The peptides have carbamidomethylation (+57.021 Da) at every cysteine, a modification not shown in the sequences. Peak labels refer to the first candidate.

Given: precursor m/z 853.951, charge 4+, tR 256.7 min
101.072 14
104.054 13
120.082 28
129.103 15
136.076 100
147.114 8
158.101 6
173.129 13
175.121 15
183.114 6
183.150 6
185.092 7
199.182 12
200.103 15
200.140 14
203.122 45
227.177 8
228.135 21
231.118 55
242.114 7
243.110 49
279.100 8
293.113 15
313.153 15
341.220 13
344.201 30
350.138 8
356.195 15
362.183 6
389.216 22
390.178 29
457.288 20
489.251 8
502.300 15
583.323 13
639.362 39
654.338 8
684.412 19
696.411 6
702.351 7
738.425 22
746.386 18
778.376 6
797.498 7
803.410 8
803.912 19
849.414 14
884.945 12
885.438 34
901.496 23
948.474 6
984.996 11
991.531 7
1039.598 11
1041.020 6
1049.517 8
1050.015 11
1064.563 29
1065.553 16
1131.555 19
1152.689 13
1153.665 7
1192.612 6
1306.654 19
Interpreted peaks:
y1 +K 147.114
y4 +GGQ 389.216
y5 +L 502.300
y6 +H 639.362
y7 +V 738.425
y8 +Y 901.496
y9 +Y 1064.563
y10 +Q 1192.612
y11 +N 1306.654
y14(2+) +DAL 803.410
y15(2+) +Y 884.945
y17(2+) +SL 984.996
y18(2+) +E 1049.517
y24(3+) 948.474
b2 +MV 231.118
b3 +L 344.201
b4 +L 457.288
b6 +LN 684.412
b7 +L 797.498
b9 +QN 1039.598
b10 +L 1152.689
y1-18 129.103
y18-17(2+) 1041.020
a2 203.122
internal-LL-28 199.182
internal-LN-28 200.140
internal-LL 227.177
internal-LN 228.135
internal-QN 243.110
internal-YD 279.100
internal-YE 293.113
internal-LLN 341.220
internal-YDA 350.138
internal-NLQ 356.195
imm Q 101.072
imm M 104.054
imm Y 136.076
y18(2+) isotope 1050.015
Suggested sequence: MVLLLNLQNLYESLYDALNQYYVHLGGQK
How sure: confident, 99%
Competing matches: none in contention
Elemental formula: C157H242N38O45S; Monoisotopic mass: 3411.7537 Da; Explained intensity: 69%; Backbone bonds with an ion: 21 of 28; From protein: E3 ubiquitin-protein ligase RNF213 (RNF213, Q63HN8); Position in protein: 3099-3127; Precursor neutral mass: 3411.775 Da

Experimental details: organism=Homo sapiens. Sample conditions: material: cell line; strain: OVCA433. Proteins were subjected to digestion with trypsin. Fragmentation mode: HCD.